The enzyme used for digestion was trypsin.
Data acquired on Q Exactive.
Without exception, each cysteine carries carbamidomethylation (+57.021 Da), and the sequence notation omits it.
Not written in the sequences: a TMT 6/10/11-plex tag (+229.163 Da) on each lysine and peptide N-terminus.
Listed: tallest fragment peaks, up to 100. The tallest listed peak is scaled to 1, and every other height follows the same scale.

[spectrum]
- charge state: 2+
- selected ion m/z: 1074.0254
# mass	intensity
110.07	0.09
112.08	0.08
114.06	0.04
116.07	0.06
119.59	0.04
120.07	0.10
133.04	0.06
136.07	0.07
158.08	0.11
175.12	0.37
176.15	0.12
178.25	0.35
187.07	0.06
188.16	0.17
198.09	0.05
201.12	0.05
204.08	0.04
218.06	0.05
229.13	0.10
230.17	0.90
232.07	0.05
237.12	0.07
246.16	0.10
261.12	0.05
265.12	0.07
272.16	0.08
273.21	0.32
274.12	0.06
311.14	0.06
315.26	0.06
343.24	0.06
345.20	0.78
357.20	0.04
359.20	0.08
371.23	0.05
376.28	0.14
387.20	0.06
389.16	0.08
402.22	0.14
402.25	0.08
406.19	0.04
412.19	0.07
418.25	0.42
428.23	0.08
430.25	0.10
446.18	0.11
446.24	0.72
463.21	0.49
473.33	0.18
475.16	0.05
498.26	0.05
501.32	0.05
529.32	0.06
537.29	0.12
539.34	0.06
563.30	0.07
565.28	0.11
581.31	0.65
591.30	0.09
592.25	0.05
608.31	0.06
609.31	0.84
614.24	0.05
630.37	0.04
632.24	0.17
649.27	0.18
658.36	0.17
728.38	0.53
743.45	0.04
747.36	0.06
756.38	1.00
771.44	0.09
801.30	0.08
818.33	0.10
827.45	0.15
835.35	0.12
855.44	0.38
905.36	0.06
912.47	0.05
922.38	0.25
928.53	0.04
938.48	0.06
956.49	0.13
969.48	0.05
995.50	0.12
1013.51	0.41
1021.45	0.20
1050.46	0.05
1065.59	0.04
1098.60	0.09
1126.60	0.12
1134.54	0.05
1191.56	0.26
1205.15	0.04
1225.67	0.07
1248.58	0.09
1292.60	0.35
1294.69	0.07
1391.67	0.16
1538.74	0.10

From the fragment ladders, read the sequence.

The precursor's neutral mass is 2146.036 Da, given m/z 1074.0254 and charge 2+.

Series: y; read from: C-terminus; start: water plus a proton (19.018):
y1 175.12: +156.10 = R
y2 246.16: +71.04 = A
y3 406.19: +160.03 = C(+57.02)
y4 463.21: +57.02 = G
y5 592.25: +129.04 = E
y6 649.27: +57.02 = G
y7 835.35: +186.08 = W
y8 922.38: +87.03 = S
y9 1021.45: +99.07 = V
y10 1134.54: +113.09 = L/I
y11 1191.56: +57.02 = G
y12 1292.60: +101.04 = T
y13 1391.67: +99.07 = V
y14 1538.74: +147.07 = F
Subtracting the last y ion from MH+: 608.30 = a stretch that the mass alone does not identify

b ladder, starting at 1.007 for a proton, read from the N-terminus:
b1 345.20: +344.19 = D with the terminal +229.16
b2 446.24: +101.04 = T
b3 609.31: +163.07 = Y
b4 756.38: +147.07 = F
b5 855.44: +99.06 = V
b6 956.49: +101.05 = T
b7 1013.51: +57.02 = G
b8 1126.60: +113.09 = L/I
b9 1225.67: +99.07 = V

The peptide comes out as DTYFVTGIVSWGEGCAR, calculated mass 2146.036 Da. The mass differences alone cannot distinguish L from I.

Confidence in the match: very strong, 99%
Peak identities: 175.12 y1; 246.16 y2; 406.19 y3; 463.21 y4; 592.25 y5; 649.27 y6; 835.35 y7; 922.38 y8; 1021.45 y9; 1134.54 y10; 1191.56 y11; 1292.60 y12; 1391.67 y13; 1538.74 y14; 345.20 b1; 446.24 b2; 609.31 b3; 756.38 b4; 855.44 b5; 956.49 b6; 1013.51 b7; 1126.60 b8; 1225.67 b9; 229.13 y2-NH3; 389.16 y3-NH3; 446.18 y4-NH3; 632.24 y6-NH3; 818.33 y7-NH3; 905.36 y8-NH3; 428.23 b2-H2O; 591.30 b3-H2O; 938.48 b6-H2O; 995.50 b7-H2O; 1294.69 b10-H2O; 418.25 a2; 581.31 a3; 728.38 a4; 827.45 a5; 1098.60 a8; 187.07 int. GE; 201.12 int. VT; 204.08 int. CA-CO; 218.06 int. GC; 232.07 int. CA; 237.12 int. TY-CO; 265.12 int. TY; 272.16 int. TGI; 274.12 int. SW; 311.14 int. YF; 371.23 int. VTGI; 412.19 int. TYF; 230.17 cleaved tag